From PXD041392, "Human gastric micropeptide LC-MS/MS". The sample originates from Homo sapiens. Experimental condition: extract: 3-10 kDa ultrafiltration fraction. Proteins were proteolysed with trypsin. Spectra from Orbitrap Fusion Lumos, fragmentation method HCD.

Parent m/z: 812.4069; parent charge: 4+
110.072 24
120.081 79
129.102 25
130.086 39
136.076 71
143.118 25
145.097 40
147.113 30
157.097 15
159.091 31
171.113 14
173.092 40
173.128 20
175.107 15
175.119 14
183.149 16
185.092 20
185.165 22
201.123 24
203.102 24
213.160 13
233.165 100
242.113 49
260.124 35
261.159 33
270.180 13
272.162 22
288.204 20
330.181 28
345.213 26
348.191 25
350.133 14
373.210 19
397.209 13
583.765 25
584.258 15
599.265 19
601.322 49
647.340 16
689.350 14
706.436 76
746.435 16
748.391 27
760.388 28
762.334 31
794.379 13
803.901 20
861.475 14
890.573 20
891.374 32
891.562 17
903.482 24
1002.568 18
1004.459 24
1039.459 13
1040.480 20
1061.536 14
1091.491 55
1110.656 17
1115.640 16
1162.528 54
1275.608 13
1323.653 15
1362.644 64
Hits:
#1 TAVIDHHN[Deamidated]YDISDLGQHTLIVADTENLLK [45%]
#2 TAVIDHHNYDISDLGQHTLIVADTENLLK via the M+1 peak [5%]
#3 TAVIDHHNYDISDLGQ[Deamidated]HTLIVADTENLLK [5%]
Neutral mass: 3245.598 Da
Assignments for the leading candidate:
| m/z | ion |
|---|---|
| 147.113 | y1 |
| 903.482 | y8 |
| 1115.640 | y10 |
| 173.092 | b2 |
| 272.162 | b3 |
| 584.258 | b10^2 |
| 129.102 | y1-H2O |
| 130.086 | y1-NH3 |
| 145.097 | a2 |
| 110.072 | immonium H |
| 136.076 | immonium Y |